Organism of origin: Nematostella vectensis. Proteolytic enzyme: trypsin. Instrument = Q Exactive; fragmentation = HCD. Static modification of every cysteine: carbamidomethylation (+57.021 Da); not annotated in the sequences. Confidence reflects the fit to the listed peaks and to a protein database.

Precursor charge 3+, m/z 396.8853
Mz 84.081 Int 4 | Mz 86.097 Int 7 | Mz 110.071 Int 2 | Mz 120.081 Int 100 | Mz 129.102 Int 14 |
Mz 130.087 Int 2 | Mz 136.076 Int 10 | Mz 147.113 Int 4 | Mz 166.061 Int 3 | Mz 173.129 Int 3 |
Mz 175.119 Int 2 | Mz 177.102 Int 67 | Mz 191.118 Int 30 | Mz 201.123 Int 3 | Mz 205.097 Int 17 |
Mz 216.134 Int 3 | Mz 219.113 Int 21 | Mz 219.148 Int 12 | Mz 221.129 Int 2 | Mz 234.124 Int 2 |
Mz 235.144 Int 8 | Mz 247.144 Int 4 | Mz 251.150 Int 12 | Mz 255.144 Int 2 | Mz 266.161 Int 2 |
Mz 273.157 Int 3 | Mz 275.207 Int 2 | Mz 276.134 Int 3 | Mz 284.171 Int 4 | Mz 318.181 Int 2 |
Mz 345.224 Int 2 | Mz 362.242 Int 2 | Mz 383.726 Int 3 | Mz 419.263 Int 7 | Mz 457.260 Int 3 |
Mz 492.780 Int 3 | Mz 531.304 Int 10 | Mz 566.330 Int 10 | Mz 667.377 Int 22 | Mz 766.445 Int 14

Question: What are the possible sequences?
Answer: GFAFVTFGSKK (confidence 0.99)

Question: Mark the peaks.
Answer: 147.113 = y_1 +K | 275.207 = y_2 +K | 362.242 = y_3 +S | 419.263 = y_4 +G | 566.330 = y_5 +F | 667.377 = y_6 +T | 766.445 = y_7 +V | 383.726 = y_7++ | 457.260 = y_8++ +F | 492.780 = y_9++ +A | 205.097 = b_2 +GF | 276.134 = b_3 +A | 129.102 = y_1-H2O | 130.087 = y_1-NH3 | 177.102 = a_2 | 173.129 = int(VT-CO) | 191.118 = int(FA-CO) | 201.123 = int(VT) | 216.134 = int(SK) | 219.113 = int(FA) | 219.148 = int(FV-CO) | 247.144 = int(FV) | 255.144 = int(GSK-H2O) | 273.157 = int(GSK) | 318.181 = int(AFV) | 84.081 = immonium K-NH3 | 120.081 = immonium F